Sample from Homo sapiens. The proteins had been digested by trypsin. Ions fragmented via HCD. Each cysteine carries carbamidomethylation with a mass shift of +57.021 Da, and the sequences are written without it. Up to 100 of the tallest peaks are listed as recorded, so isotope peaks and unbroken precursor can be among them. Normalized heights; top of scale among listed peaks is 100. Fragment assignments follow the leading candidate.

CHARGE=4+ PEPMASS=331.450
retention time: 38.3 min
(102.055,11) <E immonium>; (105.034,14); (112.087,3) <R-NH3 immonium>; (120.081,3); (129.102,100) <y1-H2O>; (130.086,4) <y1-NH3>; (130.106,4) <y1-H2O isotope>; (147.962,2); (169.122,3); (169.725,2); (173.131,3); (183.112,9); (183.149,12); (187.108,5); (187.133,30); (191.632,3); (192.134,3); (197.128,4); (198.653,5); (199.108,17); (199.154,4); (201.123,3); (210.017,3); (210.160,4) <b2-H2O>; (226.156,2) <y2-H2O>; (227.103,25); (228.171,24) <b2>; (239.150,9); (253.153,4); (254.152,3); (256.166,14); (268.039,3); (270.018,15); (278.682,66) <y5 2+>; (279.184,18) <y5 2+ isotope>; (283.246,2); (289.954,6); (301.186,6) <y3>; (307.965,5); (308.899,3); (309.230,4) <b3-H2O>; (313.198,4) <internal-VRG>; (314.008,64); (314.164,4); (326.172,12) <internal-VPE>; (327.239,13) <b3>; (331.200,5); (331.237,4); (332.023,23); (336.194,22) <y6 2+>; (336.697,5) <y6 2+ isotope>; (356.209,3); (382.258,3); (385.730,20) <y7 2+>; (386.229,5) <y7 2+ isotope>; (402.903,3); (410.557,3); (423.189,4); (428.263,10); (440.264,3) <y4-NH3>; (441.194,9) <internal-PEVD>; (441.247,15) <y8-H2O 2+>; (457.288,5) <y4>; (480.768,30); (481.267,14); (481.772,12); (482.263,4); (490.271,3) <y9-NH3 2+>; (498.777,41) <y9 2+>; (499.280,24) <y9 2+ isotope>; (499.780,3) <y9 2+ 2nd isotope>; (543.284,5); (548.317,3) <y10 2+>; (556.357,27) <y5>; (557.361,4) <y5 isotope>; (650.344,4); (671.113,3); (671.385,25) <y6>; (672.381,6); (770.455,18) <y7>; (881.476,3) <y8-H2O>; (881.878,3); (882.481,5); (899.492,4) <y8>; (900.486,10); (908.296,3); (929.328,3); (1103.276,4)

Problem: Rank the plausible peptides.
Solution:
1. VKVPEVDVRGPK, probability 99%

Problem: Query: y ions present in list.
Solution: y3, y4, y5, y6, y7, y8, y9 and y10.

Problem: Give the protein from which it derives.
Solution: Neuroblast differentiation-associated protein AHNAK (AHNAK, Q09666), residues 598 to 609.

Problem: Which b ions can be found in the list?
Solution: b2 and b3.